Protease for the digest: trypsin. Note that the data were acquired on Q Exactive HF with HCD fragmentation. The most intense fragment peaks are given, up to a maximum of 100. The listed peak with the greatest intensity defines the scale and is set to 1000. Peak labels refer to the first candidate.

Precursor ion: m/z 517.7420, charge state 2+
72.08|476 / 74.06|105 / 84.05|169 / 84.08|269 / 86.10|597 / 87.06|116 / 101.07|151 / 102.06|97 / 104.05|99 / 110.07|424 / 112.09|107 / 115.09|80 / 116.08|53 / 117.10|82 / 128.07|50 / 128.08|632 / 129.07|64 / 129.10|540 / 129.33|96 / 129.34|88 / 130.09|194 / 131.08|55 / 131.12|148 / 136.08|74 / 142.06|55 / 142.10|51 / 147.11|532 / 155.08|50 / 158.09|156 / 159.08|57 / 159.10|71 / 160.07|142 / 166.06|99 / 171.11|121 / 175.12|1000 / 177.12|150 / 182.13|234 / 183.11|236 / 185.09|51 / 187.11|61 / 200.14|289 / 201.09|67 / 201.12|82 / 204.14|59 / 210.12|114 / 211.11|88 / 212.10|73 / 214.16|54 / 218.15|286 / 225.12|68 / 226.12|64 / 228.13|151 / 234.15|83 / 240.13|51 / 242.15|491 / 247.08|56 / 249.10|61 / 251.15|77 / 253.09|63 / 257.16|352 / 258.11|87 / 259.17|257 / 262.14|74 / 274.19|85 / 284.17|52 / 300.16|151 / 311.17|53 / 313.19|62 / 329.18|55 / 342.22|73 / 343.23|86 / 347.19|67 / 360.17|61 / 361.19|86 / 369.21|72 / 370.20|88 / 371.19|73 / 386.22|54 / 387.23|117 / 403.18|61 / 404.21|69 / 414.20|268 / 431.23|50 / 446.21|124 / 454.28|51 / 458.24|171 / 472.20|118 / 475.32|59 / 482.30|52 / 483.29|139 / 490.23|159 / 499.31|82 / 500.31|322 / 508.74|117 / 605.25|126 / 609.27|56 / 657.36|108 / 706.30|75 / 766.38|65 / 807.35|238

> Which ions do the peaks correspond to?
175.12 [y1]; 361.19 [y3]; 490.23 [y4]; 605.25 [y5]; 706.30 [y6]; 807.35 [y7]; 228.13 [b2]; 329.18 [b3]; 158.09 [y1-NH3]; 210.12 [b2-H2O]; 211.11 [b2-NH3]; 311.17 [b3-H2O]; 101.07 [a1]; 200.14 [a2]; 508.74 [prec-H2O++]; 72.08 [imm(V)]; 74.06 [imm(T)]; 84.05 [imm(E-H2O)]; 102.06 [imm(E)]; 112.09 [imm(R-NH3)]

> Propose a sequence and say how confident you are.
QVTTDEGER
Confidence: 0.99

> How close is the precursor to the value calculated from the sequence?
A theoretical m/z of 517.7411 puts the error at +1.8 ppm.

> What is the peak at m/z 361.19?
You are looking at y3 at m/z 361.19, which corresponds to the last 3 residues (GER), charge 1+.